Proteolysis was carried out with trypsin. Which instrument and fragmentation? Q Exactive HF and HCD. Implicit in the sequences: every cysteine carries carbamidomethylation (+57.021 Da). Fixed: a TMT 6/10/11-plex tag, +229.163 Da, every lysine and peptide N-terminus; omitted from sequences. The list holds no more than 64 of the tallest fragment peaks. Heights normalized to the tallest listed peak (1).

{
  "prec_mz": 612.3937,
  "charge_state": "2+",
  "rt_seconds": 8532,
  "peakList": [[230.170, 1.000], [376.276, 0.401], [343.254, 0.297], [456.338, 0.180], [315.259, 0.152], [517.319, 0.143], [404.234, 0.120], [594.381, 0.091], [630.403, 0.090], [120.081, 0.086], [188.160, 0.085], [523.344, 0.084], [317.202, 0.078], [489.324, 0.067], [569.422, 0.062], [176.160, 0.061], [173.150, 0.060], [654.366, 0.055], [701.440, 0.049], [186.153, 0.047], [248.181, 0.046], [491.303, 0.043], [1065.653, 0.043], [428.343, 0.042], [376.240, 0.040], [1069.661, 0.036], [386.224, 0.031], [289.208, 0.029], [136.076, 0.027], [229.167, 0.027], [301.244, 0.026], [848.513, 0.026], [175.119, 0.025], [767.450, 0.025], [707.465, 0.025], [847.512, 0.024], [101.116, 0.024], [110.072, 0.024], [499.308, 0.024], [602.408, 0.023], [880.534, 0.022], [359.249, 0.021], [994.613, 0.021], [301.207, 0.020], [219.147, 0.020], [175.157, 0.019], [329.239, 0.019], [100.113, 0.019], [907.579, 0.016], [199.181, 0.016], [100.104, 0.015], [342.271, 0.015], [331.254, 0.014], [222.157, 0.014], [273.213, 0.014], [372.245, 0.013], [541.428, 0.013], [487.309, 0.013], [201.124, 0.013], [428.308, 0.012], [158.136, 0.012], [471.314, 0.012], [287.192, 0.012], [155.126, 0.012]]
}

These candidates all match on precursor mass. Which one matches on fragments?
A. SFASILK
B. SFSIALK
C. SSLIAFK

Choose C, SSLIAFK.

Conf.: almost certain, 99%
Identified fragments: 120.081 is immonium F, 230.170 is tag ion, 289.208 is a1, 317.202 is b1, 359.249 is y1-17, 376.240 is a2, 376.276 is y1, 386.224 is b2-18, 404.234 is b2, 489.324 is a3, 499.308 is b3-18, 517.319 is b3, 523.344 is y2, 594.381 is y3, 602.408 is a4, 630.403 is b4, 701.440 is b5, 707.465 is y4, 848.513 is b6, 907.579 is y6